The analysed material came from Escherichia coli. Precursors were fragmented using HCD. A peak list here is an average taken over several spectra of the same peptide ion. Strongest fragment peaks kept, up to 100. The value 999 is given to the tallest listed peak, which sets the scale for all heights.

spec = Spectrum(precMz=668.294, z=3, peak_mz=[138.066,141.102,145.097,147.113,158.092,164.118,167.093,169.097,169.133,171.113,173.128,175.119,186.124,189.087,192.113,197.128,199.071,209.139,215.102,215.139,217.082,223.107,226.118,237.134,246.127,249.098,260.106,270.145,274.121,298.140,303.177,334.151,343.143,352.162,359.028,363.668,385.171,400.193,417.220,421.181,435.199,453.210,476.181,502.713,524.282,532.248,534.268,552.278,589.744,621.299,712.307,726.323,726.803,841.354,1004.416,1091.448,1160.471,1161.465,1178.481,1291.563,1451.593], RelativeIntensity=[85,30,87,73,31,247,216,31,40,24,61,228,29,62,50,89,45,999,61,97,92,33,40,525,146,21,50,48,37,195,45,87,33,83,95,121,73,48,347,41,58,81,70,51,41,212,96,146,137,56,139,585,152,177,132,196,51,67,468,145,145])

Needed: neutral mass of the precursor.
Applying (m/z − 1.00728) × 3 yields 2001.860 Da.

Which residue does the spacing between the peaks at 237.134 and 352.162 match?
A difference of 115.028 is observed; it matches aspartate (D), residue mass 115.027.

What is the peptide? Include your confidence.
* HVDTVC(+57.02)ISSYDH(+57.02)DNQR | 0.98

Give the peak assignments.
175.119: y1 | 303.177: y2 | 417.220: y3 | 532.248: y4 | 726.323: y5 | 363.668: y5 2+ | 841.354: y6 | 421.181: y6 2+ | 1004.416: y7 | 502.713: y7 2+ | 1091.448: y8 | 1178.481: y9 | 589.744: y9 2+ | 1291.563: y10 | 1451.593: y11 | 237.134: b2 | 352.162: b3 | 453.210: b4 | 552.278: b5 | 712.307: b6 | 158.092: y1-NH3 | 400.193: y3-NH3 | 1160.471: y9-H2O | 1161.465: y9-NH3 | 334.151: b3-H2O | 435.199: b4-H2O | 534.268: b5-H2O | 209.139: a2 | 524.282: a5 | 189.087: internal DT-CO | 199.071: internal DT-H2O | 215.102: internal VD | 217.082: internal DT | 246.127: internal C(+57.02)I-CO | 260.106: internal VC(+57.02) | 274.121: internal C(+57.02)I | 476.181: internal DTVC(+57.02)

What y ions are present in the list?
y1, y2, y3, y4, y5, y6, y7, y8, y9, y10 and y11.

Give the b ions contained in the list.
b2, b3, b4, b5 and b6.